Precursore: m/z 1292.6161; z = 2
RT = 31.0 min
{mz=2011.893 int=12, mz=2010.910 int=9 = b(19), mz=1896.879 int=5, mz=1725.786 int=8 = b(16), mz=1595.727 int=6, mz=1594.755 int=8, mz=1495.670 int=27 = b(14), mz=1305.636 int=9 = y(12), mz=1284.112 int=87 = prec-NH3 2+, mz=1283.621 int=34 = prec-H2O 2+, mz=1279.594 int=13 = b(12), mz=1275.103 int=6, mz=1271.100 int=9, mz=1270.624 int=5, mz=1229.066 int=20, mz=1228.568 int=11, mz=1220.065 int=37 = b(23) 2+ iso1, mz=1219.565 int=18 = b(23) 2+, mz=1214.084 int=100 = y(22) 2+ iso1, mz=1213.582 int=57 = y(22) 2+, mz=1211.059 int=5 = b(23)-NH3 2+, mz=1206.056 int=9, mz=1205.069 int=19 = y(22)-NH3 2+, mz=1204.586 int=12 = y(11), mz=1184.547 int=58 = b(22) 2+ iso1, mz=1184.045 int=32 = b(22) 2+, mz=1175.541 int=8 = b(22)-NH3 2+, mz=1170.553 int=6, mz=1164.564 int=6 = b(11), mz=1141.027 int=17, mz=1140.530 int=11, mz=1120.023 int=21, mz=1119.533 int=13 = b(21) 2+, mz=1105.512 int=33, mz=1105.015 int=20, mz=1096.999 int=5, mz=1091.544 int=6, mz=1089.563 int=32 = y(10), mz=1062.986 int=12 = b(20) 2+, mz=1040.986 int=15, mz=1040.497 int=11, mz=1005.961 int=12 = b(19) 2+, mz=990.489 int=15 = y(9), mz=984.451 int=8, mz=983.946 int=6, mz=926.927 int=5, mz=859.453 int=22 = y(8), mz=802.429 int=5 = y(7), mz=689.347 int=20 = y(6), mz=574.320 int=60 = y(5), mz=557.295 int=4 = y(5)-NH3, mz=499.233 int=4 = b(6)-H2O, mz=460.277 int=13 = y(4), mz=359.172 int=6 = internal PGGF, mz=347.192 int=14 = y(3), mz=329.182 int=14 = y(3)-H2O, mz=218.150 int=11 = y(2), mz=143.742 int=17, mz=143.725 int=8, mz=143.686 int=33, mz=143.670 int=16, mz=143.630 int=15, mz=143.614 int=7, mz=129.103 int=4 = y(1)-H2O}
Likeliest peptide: SAPGGFMTMKRDTDVMGLDNLEAK (prob. 99%)
Mods: none
Elemental formula: C108H178N30O37S3
Mass error: +1.7 ppm
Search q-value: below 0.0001
Protein's organism: Akkermansia muciniphila
Stretches of unproven order: S1-A2, P3-R11

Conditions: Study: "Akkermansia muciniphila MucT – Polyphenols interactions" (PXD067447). Sample organism: Akkermansia muciniphila ATCC BAA-835. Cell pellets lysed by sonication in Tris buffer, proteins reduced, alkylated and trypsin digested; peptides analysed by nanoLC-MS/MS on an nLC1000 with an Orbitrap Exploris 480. Experimental condition: strain: MucT (ATCC BAA-835); material: cells; medium: basal medium; treatment: vehicle control; time: 21 h. The enzyme used for digestion was trypsin. Precursors were fragmented using HCD; instrument: Orbitrap Exploris 480.